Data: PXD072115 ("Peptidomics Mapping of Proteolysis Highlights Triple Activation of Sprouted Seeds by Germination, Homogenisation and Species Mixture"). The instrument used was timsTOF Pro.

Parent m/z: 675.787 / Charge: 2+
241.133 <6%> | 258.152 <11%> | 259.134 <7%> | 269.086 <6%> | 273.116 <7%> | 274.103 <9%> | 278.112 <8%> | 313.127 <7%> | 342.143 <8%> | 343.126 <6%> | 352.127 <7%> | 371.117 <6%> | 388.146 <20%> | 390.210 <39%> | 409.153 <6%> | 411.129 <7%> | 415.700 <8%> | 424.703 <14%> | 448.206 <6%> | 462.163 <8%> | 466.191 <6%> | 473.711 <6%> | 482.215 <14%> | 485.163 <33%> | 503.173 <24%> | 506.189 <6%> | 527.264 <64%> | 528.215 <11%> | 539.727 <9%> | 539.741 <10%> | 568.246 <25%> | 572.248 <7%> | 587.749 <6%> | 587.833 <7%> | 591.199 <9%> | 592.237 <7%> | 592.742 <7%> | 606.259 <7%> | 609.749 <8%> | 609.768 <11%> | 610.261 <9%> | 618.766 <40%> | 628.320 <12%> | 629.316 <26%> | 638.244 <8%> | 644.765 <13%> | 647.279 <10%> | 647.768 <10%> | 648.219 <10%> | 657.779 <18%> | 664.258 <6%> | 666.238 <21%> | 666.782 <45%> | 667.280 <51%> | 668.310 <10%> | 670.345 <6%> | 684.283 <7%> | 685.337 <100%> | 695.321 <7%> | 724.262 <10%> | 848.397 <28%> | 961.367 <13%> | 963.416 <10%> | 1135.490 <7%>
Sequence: GGTGDDYGTHNTR - 0.99
Modified residues: none; Calculated mass: 1349.5596 Da; Matched intensity: 70%; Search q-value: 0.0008; Protein: Dehydrin DHN3 (DHN, A0A1S2Z0P8); Position in protein: 80-92; Taxon: Cicer arietinum; Order not fixed by the main ion series: N11-R13
Fragment matches: y2-18 (258.152) | b4 (273.116) | TGD internal (274.103) | b5 (388.146) | y3 (390.210) | y7-18^2 (415.700) | y7^2 (424.703) | y8-17^2 (473.711) | y8^2 (482.215) | b6-18 (485.163) | b6 (503.173) | y4 (527.264) | y9^2 (539.727) | y10^2 (568.246) | y11-18^2 (609.768) | y11-17^2 (610.261) | y11^2 (618.766) | y5 (628.320) | a7 (638.244) | y12^2 (647.279) | b7-18 (648.219) | b7 (666.238) | prec-18^2 (666.782) | prec-17^2 (667.280) | y6-17 (668.310) | y6 (685.337) | y7 (848.397) | b10 (961.367) | y8 (963.416) | y10 (1135.490)